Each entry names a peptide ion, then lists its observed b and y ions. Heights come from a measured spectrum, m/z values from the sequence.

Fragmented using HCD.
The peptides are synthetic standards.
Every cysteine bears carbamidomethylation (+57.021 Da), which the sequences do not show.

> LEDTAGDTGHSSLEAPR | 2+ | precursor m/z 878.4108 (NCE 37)
175.12 26 y1
243.13 49 b2
272.17 43 y2
343.21 77 y3
358.16 28 b3
448.73 26 y8(2+)
459.21 12 b4
472.25 34 y4
527.77 12 y10(2+)
585.34 13 y5
613.79 13 y12(2+)
649.31 13 y13(2+)
672.37 42 y6
699.83 12 y14(2+)
759.40 100 y7
896.46 38 y8
953.48 67 y9
1054.53 93 y10
1169.55 28 y11
1226.58 90 y12
1297.61 48 y13
1398.66 12 y14

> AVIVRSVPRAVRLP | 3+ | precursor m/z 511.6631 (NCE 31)
171.11 21 b2
284.20 13 b3
383.27 2 b4
385.26 2 y3
497.81 2 y9(2+)
575.86 46 y10(2+)
625.40 83 y11(2+)
626.40 12 b6
681.94 100 y12(2+)
731.47 4 y13(2+)

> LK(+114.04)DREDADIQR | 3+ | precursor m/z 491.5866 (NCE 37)
175.12 40 y1
266.15 2 y4(2+)
303.18 17 y2
416.26 65 y3
436.22 3 b6(2+)
501.75 33 y8(2+)
529.25 4 b8(2+)
531.29 26 y4
559.27 100 y9(2+)
602.33 39 y5
680.33 90 y10(2+)
717.35 13 y6
846.40 10 y7
871.43 4 b6
1057.49 9 b8

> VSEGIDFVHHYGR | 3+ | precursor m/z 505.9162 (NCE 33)
175.12 19 y1
187.11 41 b2
232.14 23 y2
266.63 6 y4(2+)
335.16 31 y5(2+)
373.17 7 b4
384.70 12 y6(2+)
395.20 46 y3
458.23 34 y7(2+)
486.26 2 b5
515.75 51 y8(2+)
532.26 83 y4
572.29 17 y9(2+)
600.80 88 y10(2+)
665.32 42 y11(2+)
669.32 100 y5
708.84 90 y12(2+)
748.35 3 b7
768.39 35 y6
915.46 21 y7
1030.49 39 y8
1143.57 2 y9
1200.59 7 y10

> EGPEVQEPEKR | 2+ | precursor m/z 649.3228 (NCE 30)
175.12 12 y1
187.07 3 b2
284.12 7 b3
303.21 25 y2
393.71 2 y6(2+)
413.17 11 b4
432.26 2 y3
443.24 12 y7(2+)
512.24 11 b5
529.31 60 y4
556.29 80 y9(2+)
584.80 37 y10(2+)
658.35 35 y5
786.41 100 y6
885.48 37 y7
995.43 4 b9
1014.52 8 y8
1111.57 3 y9

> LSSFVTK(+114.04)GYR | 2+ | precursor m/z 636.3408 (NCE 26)
175.12 9 y1
201.12 20 b2
288.16 5 b3
338.18 7 y2
369.70 4 y5(2+)
395.20 35 y3
419.23 7 y6(2+)
435.22 10 b4
492.77 12 y7(2+)
534.29 9 b5
536.28 49 y8(2+)
579.80 33 y9(2+)
635.34 3 b6
637.34 26 y4
738.39 100 y5
837.46 64 y6
877.48 8 b7
934.50 3 b8
984.53 28 y7
1071.56 39 y8
1097.56 5 b9
1158.59 17 y9

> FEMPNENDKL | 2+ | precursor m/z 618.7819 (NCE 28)
132.10 2 y1
260.20 3 y2
277.12 100 b2
375.22 1 y3
408.16 6 b3
415.21 18 y7(2+)
480.73 24 y8(2+)
489.27 4 y4
732.35 8 y6
829.41 99 y7
960.45 49 y8
1089.49 6 y9

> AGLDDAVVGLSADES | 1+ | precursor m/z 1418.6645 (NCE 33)
235.09 7 y2
242.15 25 b3
350.12 7 y3
357.18 93 b4
421.16 7 y4
472.20 86 b5
508.19 14 y5
543.24 100 b6
642.31 97 b7
678.29 8 y7
741.38 23 b8
777.36 18 y8
798.40 24 b9
911.48 10 b10

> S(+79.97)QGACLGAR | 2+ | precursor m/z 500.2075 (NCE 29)
175.12 10 y1
246.16 4 y2
288.65 3 y5(2+)
296.06 6 b2
303.18 32 y3
353.09 5 b3
416.26 24 y4
416.71 5 y8(2+)
576.29 38 y5
647.33 90 y6
704.35 100 y7
832.41 6 y8

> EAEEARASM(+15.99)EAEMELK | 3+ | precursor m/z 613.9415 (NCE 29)
147.11 20 y1
201.09 22 b2
260.20 23 y2
330.13 5 b3
389.24 5 y3
498.72 6 y8(2+)
520.28 8 y4
649.32 29 y5
655.81 29 y11(2+)
691.33 94 y12(2+)
720.36 31 y6
755.85 97 y13(2+)
820.37 100 y14(2+)
849.40 27 y7
855.89 29 y15(2+)
996.44 6 y8

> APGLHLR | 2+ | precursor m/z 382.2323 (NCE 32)
169.10 6 b2
175.12 15 y1
226.12 5 b3
269.68 4 y4(2+)
288.20 8 y2
298.19 13 y5(2+)
346.71 81 y6(2+)
425.26 30 y3
538.35 17 y4
595.37 100 y5
692.42 18 y6